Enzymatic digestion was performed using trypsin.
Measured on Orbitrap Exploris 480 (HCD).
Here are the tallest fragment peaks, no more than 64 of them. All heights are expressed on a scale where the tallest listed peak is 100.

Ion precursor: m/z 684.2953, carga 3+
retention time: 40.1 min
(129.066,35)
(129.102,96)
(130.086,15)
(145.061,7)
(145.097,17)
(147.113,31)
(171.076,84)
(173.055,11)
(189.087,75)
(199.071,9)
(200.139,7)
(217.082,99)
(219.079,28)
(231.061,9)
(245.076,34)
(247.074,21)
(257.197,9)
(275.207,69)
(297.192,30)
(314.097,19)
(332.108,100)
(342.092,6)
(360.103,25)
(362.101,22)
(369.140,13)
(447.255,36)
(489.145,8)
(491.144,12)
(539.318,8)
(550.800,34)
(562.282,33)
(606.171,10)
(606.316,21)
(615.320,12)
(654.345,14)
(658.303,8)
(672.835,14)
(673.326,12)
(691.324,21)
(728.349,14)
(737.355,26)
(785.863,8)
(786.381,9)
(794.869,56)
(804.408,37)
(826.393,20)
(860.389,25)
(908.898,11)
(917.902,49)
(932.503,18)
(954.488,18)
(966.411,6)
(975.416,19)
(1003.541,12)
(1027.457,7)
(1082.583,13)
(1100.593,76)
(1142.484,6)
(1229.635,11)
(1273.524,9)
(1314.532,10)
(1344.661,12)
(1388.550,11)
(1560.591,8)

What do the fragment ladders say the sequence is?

Precursor m/z = 684.2953, charge = 3+, neutral mass = 2049.864 Da.

For the y series, read from the C-terminus and start from water plus a proton (19.018):
y1 147.113: +128.095 = K
y2 275.207: +128.094 = K
y4 447.255: +172.048 = a gap that could be D + G
y5 562.282: +115.027 = perhaps D
y6 691.324: +129.042 = E
y7 804.408: +113.084 = L/I
y8 932.503: +128.095 = K
y9 1003.541: +71.038 = A
y10 1100.593: +97.052 = P
y11 1229.635: +129.042 = E
y12 1344.661: +115.026 = D
Remaining mass between the last y ion and MH+: 706.21 = unidentified residues

b series, N-terminal residue first, counted from a proton (1.007):
b2 217.082: +216.075 = a gap that could be D + T, or E + S
b3 332.108: +115.026 = D

The complement of y 1344.661 lies 375.11 from b 332.108: unidentified residues

Partial sequence: (216.075 Da)D(375.11 Da)DEPAKLE(115.027 Da)(172.048 Da)KK. Read L as L or I.

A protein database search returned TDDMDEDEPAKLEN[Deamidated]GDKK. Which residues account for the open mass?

216.075: TD, 216.075 by calculation
375.11: MDE, 375.110 by calculation
115.027: N[Deamidated], 115.027 by calculation
172.048: GD, 172.048 by calculation
The peptide's calculated mass is 2049.868 Da.

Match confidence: 99%
Identified fragments: {"y1-H2O": 129.102, "y1-NH3": 130.086, "N[Deamidated]G-CO internal": 145.061, "y1": 147.113, "N[Deamidated]G internal": 173.055, "a2": 189.087, "b2-H2O": 199.071, "AK internal": 200.139, "b2": 217.082, "DM-CO internal": 219.079, "DD internal": 231.061, "DE internal": 245.076, "DM internal": 247.074, "y2-H2O": 257.197, "y2": 275.207, "PAK internal": 297.192, "b3-H2O": 314.097, "b3": 332.108, "DED-H2O internal": 342.092, "DED internal": 360.103, "DDM internal": 362.101, "y4": 447.255, "DEDE internal": 489.145, "DMDE internal": 491.144, "PAKLE internal": 539.318, "y10++": 550.800, "y5": 562.282, "y11-H2O++": 606.316, "y11++": 615.320, "PAKLEN[Deamidated] internal": 654.345, "y12++": 672.835, "y6": 691.324, "y13-H2O++": 728.349, "y13++": 737.355, "y14-H2O++": 785.863, "y14++": 794.869, "y7": 804.408, "y15++": 860.389, "y16-H2O++": 908.898, "y16++": 917.902, "y8": 932.503, "y17-H2O++": 966.411, "y17++": 975.416, "y9": 1003.541, "y10-H2O": 1082.583, "y10": 1100.593, "y11": 1229.635, "y12": 1344.661}